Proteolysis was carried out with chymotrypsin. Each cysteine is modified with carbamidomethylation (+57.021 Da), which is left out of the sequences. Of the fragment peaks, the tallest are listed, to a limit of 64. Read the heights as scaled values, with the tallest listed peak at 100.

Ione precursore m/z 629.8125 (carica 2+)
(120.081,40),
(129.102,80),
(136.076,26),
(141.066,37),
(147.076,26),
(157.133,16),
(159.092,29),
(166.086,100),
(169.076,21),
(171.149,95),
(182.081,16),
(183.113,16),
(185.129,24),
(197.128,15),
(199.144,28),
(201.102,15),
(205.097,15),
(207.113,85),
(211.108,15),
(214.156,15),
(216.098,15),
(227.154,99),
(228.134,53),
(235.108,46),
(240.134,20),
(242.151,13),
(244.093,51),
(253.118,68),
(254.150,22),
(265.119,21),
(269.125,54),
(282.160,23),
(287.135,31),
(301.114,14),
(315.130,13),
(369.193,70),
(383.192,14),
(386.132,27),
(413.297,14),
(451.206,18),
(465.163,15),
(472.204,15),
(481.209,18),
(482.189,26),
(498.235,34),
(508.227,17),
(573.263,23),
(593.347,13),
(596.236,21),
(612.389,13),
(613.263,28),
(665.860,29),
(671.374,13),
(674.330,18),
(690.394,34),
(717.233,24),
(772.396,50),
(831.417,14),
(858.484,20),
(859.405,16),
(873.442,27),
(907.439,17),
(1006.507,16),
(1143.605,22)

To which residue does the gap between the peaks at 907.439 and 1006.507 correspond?
The spacing of 99.068 matches valine (V), whose residue mass is 99.068.

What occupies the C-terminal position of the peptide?
Phenylalanine, written F.

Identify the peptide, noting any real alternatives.
GTQIANHQGVSF
Certainty: 99%

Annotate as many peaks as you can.
166.086: y1, 253.118: y2, 674.330: y6, 859.405: y8, 287.135: b3, 907.439: b9, 1006.507: b10, 235.108: y2-18, 141.066: b2-18, 269.125: b3-18, 383.192: b4-17, 451.206: internal-ANHQ, 120.081: immonium F